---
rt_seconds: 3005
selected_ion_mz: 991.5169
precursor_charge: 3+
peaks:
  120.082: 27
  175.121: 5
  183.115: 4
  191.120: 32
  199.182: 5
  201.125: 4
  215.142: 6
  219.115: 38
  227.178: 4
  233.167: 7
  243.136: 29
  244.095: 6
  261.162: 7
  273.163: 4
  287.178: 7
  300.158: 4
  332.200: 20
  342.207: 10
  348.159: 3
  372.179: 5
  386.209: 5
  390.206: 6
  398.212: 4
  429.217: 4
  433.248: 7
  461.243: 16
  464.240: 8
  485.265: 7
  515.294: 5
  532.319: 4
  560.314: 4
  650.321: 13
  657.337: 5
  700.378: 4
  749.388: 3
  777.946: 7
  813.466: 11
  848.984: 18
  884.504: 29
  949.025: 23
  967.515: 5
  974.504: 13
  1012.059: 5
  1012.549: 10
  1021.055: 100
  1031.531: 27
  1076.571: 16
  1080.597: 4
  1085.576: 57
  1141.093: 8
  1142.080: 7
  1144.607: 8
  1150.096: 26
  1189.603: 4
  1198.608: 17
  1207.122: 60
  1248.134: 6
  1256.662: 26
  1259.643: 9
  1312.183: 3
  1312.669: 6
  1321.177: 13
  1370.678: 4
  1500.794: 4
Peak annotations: y1 175.12, y6 700.38, y15^2 777.95, y16^2 813.47, y17^2 848.98, y18^2 884.50, y19^2 949.03, y21^2 1021.06, y22^2 1085.58, y23^2 1150.10, y24^2 1207.12, y25^2 1256.66, y26^2 1321.18, b2 219.12, b3 332.20, b4 461.24, b5 560.31, y9-17 967.52, y10-17 1080.60, y21-17^2 1012.55, y22-18^2 1076.57, y23-18^2 1141.09, y24-17^2 1198.61, y25-17^2 1248.13, y26-17^2 1312.67, b6-17 657.34, a2 191.12, a4 433.25, a5 532.32, internal-SL-18 183.12, internal-SL 201.13, internal-LE-28 215.14, internal-FL-28 233.17, internal-LE 243.14, internal-NE 244.10, internal-FL 261.16, internal-LEV 342.21, internal-FLE 390.21, immonium F 120.08
Peptide call: AFLEVNEEGSEAAASTAVVIAGRSLNPNR, probability 99%
Modifications: none
Chemical formula: C126H206N38O45
Theoretical neutral mass: 2971.4999 Da
Precursor error: +9.7 ppm
From protein: Antithrombin-III (SERPINC1, P01008)
Protein positions: 403-431

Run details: Sample: Homo sapiens. Proteolytic enzyme: trypsin. How were the ions fragmented? By HCD.